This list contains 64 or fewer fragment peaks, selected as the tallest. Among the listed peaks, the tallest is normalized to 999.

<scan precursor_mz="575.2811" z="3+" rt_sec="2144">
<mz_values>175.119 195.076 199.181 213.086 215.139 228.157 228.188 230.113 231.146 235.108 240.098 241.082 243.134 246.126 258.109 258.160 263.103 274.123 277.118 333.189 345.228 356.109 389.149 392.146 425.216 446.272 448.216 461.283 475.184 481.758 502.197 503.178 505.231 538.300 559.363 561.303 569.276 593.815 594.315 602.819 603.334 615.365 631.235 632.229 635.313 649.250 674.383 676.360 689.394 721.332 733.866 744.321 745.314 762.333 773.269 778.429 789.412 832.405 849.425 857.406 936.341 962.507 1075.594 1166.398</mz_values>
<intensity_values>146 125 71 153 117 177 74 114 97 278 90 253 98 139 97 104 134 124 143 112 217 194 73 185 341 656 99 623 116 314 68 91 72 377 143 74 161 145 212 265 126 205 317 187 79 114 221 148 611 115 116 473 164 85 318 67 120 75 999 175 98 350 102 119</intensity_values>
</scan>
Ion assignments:
ion	m/z
internal EL-28	215.139
a2	230.113
y4(2+)	231.146
internal DF-28	235.108
b2-18	240.098
b2-17	241.082
internal EL	243.134
internal LC(cam)-28	246.126
b2	258.109
internal DF	263.103
internal LC(cam)	274.123
internal FE	277.118
b3-17	356.109
internal C(cam)LD	389.149
internal EDF	392.146
y7(2+)	425.216
y4	461.283
y8(2+)	481.758
b4-18	502.197
b4-17	503.178
internal DFEL	505.231
y9(2+)	538.300
precursor-18(3+)	569.276
y10-18(2+)	593.815
y10-17(2+)	594.315
y10(2+)	602.819
b5-18	631.235
b5	649.250
y11(2+)	676.360
y6	689.394
y12(2+)	733.866
b6-18	744.321
b6	762.333
y7-17	832.405
y7	849.425
b7-18	857.406
y8	962.507
y9	1075.594
Possible peptides:
- QEDFELLC(cam)LDGTRK (confidence 99%)
Formula: C73H118N20O26S | Mass error: -1.9 ppm | Bond coverage: 8 of 13 | Observed mass: 1722.821 Da

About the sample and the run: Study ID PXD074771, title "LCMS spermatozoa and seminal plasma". The sample material stems from Equus caballus. Ejaculates separated into seminal plasma and sperm pellet; proteins digested and analysed by Vanquish nanoLC with Orbitrap Exploris 240 in DDA mode; Sequest HT search against horse UniProt proteome, 1% FDR. Recorded for this sample: material: spermatozoa (semen pellet). Proteins were proteolysed with trypsin. The method of fragmentation was HCD.